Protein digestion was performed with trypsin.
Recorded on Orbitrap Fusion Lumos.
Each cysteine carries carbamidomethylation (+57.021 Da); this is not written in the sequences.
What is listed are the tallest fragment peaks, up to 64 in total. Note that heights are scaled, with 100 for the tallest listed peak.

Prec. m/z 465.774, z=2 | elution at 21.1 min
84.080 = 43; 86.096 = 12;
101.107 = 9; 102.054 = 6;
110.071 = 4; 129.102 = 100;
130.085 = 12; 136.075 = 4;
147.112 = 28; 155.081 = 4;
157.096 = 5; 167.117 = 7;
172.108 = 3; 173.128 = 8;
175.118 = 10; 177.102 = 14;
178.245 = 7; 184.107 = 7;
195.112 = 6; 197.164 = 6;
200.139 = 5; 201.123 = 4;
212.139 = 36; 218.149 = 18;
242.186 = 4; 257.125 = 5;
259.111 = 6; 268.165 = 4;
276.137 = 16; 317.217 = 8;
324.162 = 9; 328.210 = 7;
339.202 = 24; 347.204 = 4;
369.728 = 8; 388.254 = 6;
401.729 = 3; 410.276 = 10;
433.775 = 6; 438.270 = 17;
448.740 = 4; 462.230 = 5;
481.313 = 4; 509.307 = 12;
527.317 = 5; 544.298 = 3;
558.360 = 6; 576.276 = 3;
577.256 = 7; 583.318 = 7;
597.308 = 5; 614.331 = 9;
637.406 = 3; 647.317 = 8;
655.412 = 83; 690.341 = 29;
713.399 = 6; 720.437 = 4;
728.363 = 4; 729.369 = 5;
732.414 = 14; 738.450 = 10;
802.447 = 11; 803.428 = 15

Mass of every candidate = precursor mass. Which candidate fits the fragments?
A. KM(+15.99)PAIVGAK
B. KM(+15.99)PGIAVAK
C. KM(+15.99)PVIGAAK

B (KM(+15.99)PGIAVAK). Matched fragment ions of the b and y series: 9 for A, 12 for B and 9 for C.

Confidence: firm
Peak identities: y1 (147.11); y2 (218.15); y3 (317.22); y4 (388.25); y6 (558.36); y7 (655.41); y7++ (328.21); y8 (802.45); y8++ (401.73); b2 (276.14); b6 (614.33); b7 (713.40); y1-H2O (129.10); y1-NH3 (130.09); y2-H2O (200.14); y2-NH3 (201.12); y8-CH4SO (738.45); y8-CH4SO++ (369.73); b2-CH4SO (212.14); b2-NH3 (259.11); b6-NH3 (597.31); b8-CH4SO (720.44); a1 (101.11); precursor-CH4SO++ (433.78); internal PGI (268.17); internal PGIA (339.20); internal PGIAV (438.27); internal PGIAVA (509.31); immonium K-NH3 (84.08); immonium L/I (86.10)